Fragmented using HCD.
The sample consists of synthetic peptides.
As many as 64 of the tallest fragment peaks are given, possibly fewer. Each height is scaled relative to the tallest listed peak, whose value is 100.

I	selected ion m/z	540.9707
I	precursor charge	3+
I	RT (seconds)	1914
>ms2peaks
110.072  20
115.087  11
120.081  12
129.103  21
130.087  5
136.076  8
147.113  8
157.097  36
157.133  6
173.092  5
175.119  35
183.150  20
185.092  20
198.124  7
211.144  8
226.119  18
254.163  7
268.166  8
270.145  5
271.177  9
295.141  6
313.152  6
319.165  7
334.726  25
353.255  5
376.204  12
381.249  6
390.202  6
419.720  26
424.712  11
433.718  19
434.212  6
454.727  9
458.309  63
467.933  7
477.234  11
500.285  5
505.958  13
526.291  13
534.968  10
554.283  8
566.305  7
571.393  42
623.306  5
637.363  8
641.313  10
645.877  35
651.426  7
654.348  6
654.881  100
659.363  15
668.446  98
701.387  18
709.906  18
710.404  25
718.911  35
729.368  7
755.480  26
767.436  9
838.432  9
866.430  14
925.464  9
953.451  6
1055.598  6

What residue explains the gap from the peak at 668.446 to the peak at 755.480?
The observed gap, 87.034, agrees with the residue mass of serine (S), 87.032.

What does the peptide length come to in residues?
Peptide length = 14 residues.

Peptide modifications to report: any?
Negative.

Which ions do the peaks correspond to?
imm. H 110.072, imm. Y 136.076, a2 157.097, y1 175.119, int PL-CO 183.150, b2 185.092, int PQ-CO 198.124, int PL 211.144, int PQ 226.119, int PR 254.163, int PLG 268.166, y2-NH3 271.177, b3-H2O 295.141, b3 313.152, y6++ 334.726, int PLGL 381.249, b7-H2O++ 424.712, b7++ 433.718, y4 458.309, b8++ 477.234, p-H2O+++ 534.968, int PRYH 554.283, b5 566.305, y5 571.393, int PRYHS 641.313, y11-H2O++ 645.877, y6-NH3 651.426, y11++ 654.881, y6 668.446, y12-H2O++ 709.906, y12-NH3++ 710.404, y12++ 718.911, b6 729.368, y7 755.480, y13++ 767.436, a7 838.432, b7 866.430, y9 1055.598

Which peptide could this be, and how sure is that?
- SPQPRYHSPLGLLR 99%